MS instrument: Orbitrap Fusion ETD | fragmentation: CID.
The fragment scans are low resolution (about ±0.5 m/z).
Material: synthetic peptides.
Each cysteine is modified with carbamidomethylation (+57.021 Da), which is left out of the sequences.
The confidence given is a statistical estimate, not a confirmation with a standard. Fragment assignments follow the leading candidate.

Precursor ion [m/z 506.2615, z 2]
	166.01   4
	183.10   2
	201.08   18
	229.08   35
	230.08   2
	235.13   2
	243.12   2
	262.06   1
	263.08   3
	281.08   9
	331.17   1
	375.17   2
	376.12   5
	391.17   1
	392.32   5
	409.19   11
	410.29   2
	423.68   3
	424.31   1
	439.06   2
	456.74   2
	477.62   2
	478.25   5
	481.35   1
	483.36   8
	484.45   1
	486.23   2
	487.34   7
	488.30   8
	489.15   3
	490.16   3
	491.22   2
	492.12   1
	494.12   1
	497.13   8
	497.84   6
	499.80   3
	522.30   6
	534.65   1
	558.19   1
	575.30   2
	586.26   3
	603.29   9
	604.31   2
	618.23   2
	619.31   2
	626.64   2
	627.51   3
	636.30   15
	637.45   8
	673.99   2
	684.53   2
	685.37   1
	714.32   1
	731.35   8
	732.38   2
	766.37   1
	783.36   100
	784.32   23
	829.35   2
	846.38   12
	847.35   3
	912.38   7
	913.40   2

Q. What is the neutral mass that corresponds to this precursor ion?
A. 1010.508 Da, which is the difference m/z − 1.00728 multiplied by 2.

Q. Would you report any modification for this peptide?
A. None.

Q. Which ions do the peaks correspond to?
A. y1 = 166.01; a2 = 201.08; b2 = 229.08; y2-H2O = 263.08; y2 = 281.08; b3 = 376.12; y3 = 409.19; y3 13C = 410.29; b4 = 490.16; prec-H2O++ = 497.13; y4 = 522.30; b5-NH3 = 586.26; b5 = 603.29; b5 13C = 604.31; y5-H2O = 618.23; y5 = 636.30; y5 13C = 637.45; b6 = 731.35; b6 13C = 732.38; y6 = 783.36; y6 13C = 784.32; b7-NH3 = 829.35; b7 = 846.38; b7 13C = 847.35; y7 = 912.38; y7 13C = 913.40

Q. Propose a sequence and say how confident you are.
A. {"VEFNLKDF": 0.99}